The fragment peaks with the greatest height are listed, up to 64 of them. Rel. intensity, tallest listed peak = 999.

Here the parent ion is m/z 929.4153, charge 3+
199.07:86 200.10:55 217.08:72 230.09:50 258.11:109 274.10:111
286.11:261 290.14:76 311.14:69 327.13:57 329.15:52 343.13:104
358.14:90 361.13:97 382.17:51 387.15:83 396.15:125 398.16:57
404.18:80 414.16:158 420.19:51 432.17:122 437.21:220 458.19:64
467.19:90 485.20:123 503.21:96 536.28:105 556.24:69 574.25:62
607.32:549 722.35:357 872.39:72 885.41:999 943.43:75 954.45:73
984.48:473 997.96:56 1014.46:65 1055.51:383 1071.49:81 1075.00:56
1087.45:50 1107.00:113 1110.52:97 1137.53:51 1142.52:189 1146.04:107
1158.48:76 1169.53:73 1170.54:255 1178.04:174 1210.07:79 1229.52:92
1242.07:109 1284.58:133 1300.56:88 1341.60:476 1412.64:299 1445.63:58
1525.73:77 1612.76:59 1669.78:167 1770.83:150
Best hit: SSEGAAAAM(ox)SHTGSLAGNDAVYDAVFDR
Probability correct: 0.98
Modified residues: oxidation on M9
Precursor mass error: -0.3 ppm
Bond coverage: 24 of 27
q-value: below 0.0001
Protein match: Acetyl-CoA synthetase, putative (EHI_178960, C4LUV9)
Residues: 242-269
Residues the ladder does not order: S1-E3, D27-R28
Labelled peaks:
199.07:86[internal SE-H2O] 200.10:55[internal GAA] 217.08:72[internal SE] 230.09:50[?] 258.11:109[internal EGA] 274.10:111[internal SEG]
286.11:261[b3-H2O] 290.14:76[y2] 311.14:69[?] 327.13:57[?] 329.15:52[?] 343.13:104[b4-H2O]
358.14:90[internal AGND] 361.13:97[b4] 382.17:51[?] 387.15:83[?] 396.15:125[?] 398.16:57[?]
404.18:80[a5] 414.16:158[b5-H2O] 420.19:51[y3-NH3] 432.17:122[b5] 437.21:220[y3] 458.19:64[?]
467.19:90[?] 485.20:123[b6-H2O] 503.21:96[b6] 536.28:105[y4] 556.24:69[b7-H2O] 574.25:62[b7]
607.32:549[y5] 722.35:357[y6] 872.39:72[?] 885.41:999[y7] 943.43:75[?] 954.45:73[y18^2]
984.48:473[y8] 997.96:56[y19^2] 1014.46:65[?] 1055.51:383[y9] 1071.49:81[y20^2] 1075.00:56[y21-CH4SO^2]
1087.45:50[?] 1107.00:113[y21^2] 1110.52:97[y22-CH4SO^2] 1137.53:51[?] 1142.52:189[y22^2] 1146.04:107[y23-CH4SO^2]
1158.48:76[?] 1169.53:73[y23-NH3^2] 1170.54:255[y10] 1178.04:174[y23^2] 1210.07:79[y25-CH4SO^2] 1229.52:92[?]
1242.07:109[y25^2] 1284.58:133[y11] 1300.56:88[?] 1341.60:476[y12] 1412.64:299[y13] 1445.63:58[b16]
1525.73:77[y14] 1612.76:59[y15] 1669.78:167[y16] 1770.83:150[y17]

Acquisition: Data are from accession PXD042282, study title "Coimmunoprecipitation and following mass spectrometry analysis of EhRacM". This sample is of Entamoeba histolytica HM-1:IMSS origin. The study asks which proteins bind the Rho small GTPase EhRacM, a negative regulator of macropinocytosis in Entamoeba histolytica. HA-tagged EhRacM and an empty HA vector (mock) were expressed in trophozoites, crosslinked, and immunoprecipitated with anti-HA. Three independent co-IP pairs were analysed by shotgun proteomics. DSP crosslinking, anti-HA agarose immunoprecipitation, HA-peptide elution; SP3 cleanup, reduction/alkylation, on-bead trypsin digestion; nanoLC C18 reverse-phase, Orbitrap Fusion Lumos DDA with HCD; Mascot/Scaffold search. Experimental condition: strain: HM-1:IMSS; material: trophozoites; genotype: HA-EhRacM overexpression; treatment: DSP crosslinking; medium: BIS medium; extract: anti-HA co-immunoprecipitation eluate. Cleaved with trypsin. MS/MS acquired on Orbitrap Fusion Lumos.